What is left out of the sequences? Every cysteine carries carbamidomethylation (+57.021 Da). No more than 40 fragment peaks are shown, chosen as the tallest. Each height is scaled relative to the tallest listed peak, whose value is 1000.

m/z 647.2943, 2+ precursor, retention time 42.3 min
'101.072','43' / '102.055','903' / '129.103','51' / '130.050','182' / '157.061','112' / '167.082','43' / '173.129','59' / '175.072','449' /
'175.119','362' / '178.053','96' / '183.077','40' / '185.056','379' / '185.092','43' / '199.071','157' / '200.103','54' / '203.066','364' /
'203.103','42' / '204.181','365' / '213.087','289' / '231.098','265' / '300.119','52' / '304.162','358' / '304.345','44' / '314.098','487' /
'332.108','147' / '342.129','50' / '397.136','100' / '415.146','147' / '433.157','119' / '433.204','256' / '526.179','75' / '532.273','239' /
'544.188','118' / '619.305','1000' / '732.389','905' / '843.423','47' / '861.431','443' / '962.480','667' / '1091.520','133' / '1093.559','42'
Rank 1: DSETELSVEER 99%
Theoretical neutral mass: 1292.5732 Da
Error: +0.7 ppm
Intensity explained: 83%
Backbone bonds with an ion: 9 of 10
Measured neutral mass: 1292.574 Da
What each peak is: [(175.12, "y1"), (304.16, "y2"), (433.20, "y3"), (532.27, "y4"), (619.31, "y5"), (732.39, "y6"), (861.43, "y7"), (962.48, "y8"), (1091.52, "y9"), (203.07, "b2"), (332.11, "b3"), (433.16, "b4"), (843.42, "y7-H2O"), (185.06, "b2-H2O"), (314.10, "b3-H2O"), (415.15, "b4-H2O"), (544.19, "b5-H2O"), (175.07, "a2"), (203.10, "int(ET-CO)"), (213.09, "int(ET-H2O)"), (231.10, "int(ET)"), (102.06, "imm. E")]

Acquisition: Digestion: trypsin. MS/MS acquired on Q Exactive.